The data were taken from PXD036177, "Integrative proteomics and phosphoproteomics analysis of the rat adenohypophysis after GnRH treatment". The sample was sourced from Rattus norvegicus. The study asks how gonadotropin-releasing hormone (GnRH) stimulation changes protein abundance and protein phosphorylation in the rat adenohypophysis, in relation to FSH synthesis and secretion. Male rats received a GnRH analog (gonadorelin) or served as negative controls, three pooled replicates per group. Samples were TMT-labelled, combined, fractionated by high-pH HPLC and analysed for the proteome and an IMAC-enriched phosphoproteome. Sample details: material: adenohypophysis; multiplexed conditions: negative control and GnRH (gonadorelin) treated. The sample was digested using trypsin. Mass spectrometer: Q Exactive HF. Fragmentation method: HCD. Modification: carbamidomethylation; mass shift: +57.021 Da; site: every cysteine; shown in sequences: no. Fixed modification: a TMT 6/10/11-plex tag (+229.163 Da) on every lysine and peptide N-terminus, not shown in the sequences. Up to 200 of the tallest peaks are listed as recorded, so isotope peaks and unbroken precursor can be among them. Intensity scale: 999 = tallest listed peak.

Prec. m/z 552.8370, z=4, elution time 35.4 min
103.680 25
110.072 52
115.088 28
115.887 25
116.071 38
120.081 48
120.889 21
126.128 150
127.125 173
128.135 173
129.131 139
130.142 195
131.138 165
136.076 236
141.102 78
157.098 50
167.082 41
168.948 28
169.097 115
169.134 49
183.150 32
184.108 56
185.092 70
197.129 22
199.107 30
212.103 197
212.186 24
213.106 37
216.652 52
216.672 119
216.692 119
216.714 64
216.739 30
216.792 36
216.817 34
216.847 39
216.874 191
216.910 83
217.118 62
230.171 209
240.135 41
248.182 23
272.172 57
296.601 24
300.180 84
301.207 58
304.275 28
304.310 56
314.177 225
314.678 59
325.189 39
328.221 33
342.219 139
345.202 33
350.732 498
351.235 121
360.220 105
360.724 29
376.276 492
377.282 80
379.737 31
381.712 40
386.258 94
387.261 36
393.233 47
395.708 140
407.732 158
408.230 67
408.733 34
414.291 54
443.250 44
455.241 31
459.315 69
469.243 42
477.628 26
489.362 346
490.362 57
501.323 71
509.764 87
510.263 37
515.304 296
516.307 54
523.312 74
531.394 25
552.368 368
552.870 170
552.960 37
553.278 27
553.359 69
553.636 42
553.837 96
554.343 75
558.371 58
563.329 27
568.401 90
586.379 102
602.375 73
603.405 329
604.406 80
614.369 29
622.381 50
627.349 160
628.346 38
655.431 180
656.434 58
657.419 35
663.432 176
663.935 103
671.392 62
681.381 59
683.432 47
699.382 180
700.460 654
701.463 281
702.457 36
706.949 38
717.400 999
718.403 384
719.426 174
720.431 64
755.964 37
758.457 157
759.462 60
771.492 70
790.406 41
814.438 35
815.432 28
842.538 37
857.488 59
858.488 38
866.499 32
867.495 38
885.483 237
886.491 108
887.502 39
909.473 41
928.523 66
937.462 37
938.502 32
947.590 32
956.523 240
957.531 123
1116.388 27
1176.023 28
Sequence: GVEPSPSPIKPGDIK (confidence 0.99)
PTMs: only the fixed ones
Calculated mass: 2207.3134 Da
Error: +2.5 ppm
Explained intensity: 25%
Bonds covered: 9 of 14
Fragment assignments:
  376.276 y1
  489.362 y2
  515.304 b3
  230.171 cleaved tag
  130.142 reporter ion
  699.382 b5
  663.432 y8^2
  128.135 reporter ion
  127.125 reporter ion
  131.138 reporter ion
  758.457 y5
  126.128 reporter ion
  129.131 reporter ion
  663.935 y8^2 M+1
  586.379 y3-18
  386.258 b2
  377.282 y1 M+1
  671.392 a5
  759.462 y5 M+1
  681.381 b5-18
  558.371 y6^2
  490.362 y2 M+1
  516.307 b3 M+1
  706.949 y9^2
  387.261 b2 M+1
  379.737 y5^2
Likely co-fragmented peptide: ALSTDPAAPNLK (3+), giving b2 414.291, b3 501.323, b4 602.375, y3 603.405, y4 700.460, b5 717.400, y5 771.492, b7 885.483, b8 956.523